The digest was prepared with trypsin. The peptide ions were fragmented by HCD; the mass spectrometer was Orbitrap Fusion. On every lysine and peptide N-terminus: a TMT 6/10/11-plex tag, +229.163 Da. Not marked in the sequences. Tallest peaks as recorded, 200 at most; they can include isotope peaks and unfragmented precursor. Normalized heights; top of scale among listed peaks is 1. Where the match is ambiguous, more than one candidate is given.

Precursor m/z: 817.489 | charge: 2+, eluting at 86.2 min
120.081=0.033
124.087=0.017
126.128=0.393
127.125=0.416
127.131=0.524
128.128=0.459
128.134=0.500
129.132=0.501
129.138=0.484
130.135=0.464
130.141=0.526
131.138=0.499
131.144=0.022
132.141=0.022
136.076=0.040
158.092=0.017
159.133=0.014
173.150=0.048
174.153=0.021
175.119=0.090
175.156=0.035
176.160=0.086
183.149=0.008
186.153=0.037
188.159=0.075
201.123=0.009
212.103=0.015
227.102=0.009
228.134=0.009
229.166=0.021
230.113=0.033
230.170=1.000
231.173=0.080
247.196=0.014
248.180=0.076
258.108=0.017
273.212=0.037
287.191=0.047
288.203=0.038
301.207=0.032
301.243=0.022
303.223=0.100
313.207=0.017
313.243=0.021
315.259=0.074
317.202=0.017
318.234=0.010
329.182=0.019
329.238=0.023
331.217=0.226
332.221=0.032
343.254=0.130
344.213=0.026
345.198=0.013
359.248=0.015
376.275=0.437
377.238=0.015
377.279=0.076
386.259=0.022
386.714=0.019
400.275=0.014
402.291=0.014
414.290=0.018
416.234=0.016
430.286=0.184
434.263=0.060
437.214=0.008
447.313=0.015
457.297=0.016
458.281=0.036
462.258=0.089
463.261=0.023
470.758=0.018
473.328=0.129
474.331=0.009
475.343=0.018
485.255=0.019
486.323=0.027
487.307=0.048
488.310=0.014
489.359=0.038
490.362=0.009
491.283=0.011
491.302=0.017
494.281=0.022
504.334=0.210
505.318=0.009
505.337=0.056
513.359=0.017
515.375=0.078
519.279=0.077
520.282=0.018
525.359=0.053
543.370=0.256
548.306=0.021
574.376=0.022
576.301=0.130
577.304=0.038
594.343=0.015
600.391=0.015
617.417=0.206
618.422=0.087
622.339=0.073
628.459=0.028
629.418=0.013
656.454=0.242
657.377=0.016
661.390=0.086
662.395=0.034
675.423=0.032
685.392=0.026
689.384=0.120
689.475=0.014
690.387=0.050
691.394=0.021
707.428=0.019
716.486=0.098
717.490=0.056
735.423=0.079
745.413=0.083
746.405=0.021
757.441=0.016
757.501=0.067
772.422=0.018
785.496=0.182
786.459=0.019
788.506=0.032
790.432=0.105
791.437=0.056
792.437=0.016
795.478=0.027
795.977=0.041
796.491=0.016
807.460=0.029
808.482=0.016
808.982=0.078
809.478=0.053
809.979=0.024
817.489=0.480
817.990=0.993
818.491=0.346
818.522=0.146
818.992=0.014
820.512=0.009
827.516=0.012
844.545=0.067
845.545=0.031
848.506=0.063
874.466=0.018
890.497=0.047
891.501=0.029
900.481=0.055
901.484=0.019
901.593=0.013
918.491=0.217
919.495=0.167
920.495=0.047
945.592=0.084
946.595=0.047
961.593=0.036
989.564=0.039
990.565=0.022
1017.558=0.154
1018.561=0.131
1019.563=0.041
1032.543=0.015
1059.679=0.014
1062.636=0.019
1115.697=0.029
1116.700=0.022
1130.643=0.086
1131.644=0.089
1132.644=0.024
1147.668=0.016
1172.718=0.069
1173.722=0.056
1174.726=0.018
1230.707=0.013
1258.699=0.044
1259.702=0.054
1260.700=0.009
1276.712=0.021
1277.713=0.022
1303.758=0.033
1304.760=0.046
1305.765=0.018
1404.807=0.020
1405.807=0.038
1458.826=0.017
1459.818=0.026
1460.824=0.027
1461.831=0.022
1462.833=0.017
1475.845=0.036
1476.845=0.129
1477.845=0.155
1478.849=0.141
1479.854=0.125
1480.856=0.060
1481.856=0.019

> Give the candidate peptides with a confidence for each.
TMGGLTQVLQK
Probability: 99%

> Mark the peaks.
376.275 → y(1) +K
504.334 → y(2) +Q
617.417 → y(3) +L
716.486 → y(4) +V
844.545 → y(5) +Q
945.592 → y(6) +T
1115.697 → y(8) +GL
1172.718 → y(9) +G
1303.758 → y(10) +M
331.217 → b(1) +T
462.258 → b(2) +M
519.279 → b(3) +G
576.301 → b(4) +G
689.384 → b(5) +L
790.432 → b(6) +T
918.491 → b(7) +Q
1017.558 → b(8) +V
1130.643 → b(9) +L
1258.699 → b(10) +Q
359.248 → y(1)-NH3
486.323 → y(2)-H2O
487.307 → y(2)-NH3
600.391 → y(3)-NH3
827.516 → y(5)-NH3
772.422 → b(6)-H2O
900.481 → b(7)-H2O
303.223 → a(1)
434.263 → a(2)
491.283 → a(3)
548.306 → a(4)
661.390 → a(5)
890.497 → a(7)
989.564 → a(8)
1230.707 → a(10)
808.482 → precursor-H2O 2+
808.982 → precursor-NH3 2+
817.489 → precursor 2+
228.134 → GGL internal
329.182 → TQV internal
230.170 → tag ion
126.128 → reporter
127.125 → reporter
127.131 → reporter
128.128 → reporter
128.134 → reporter
129.132 → reporter
129.138 → reporter
130.135 → reporter
130.141 → reporter
131.138 → reporter
131.144 → reporter
132.141 → reporter isotope
231.173 → tag ion isotope
332.221 → b(1) isotope
377.279 → y(1) isotope
463.261 → b(2) isotope
488.310 → y(2)-NH3 isotope
505.337 → y(2) isotope
520.282 → b(3) isotope
577.304 → b(4) isotope
618.422 → y(3) isotope
662.395 → a(5) isotope
690.387 → b(5) isotope
691.394 → b(5) 2nd isotope
717.490 → y(4) isotope
791.437 → b(6) isotope
792.437 → b(6) 2nd isotope
809.478 → precursor-NH3 2+ isotope
809.979 → precursor-NH3 2+ 2nd isotope
845.545 → y(5) isotope
891.501 → a(7) isotope
901.484 → b(7)-H2O isotope
919.495 → b(7) isotope
920.495 → b(7) 2nd isotope
946.595 → y(6) isotope
990.565 → a(8) isotope
1018.561 → b(8) isotope
1019.563 → b(8) 2nd isotope
1116.700 → y(8) isotope
1131.644 → b(9) isotope
1132.644 → b(9) 2nd isotope
1173.722 → y(9) isotope
1174.726 → y(9) 2nd isotope
1259.702 → b(10) isotope
1260.700 → b(10) 2nd isotope
1304.760 → y(10) isotope
1305.765 → y(10) 2nd isotope

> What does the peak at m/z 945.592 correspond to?
At m/z 945.592: y(6), corresponding to the last 6 residues (TQVLQK), charge 1+.

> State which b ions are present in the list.
b1, b2, b3, b4, b5, b6, b7, b8, b9 and b10.

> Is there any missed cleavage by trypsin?
There are none.

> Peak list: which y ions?
y1, y2, y3, y4, y5, y6, y8, y9 and y10.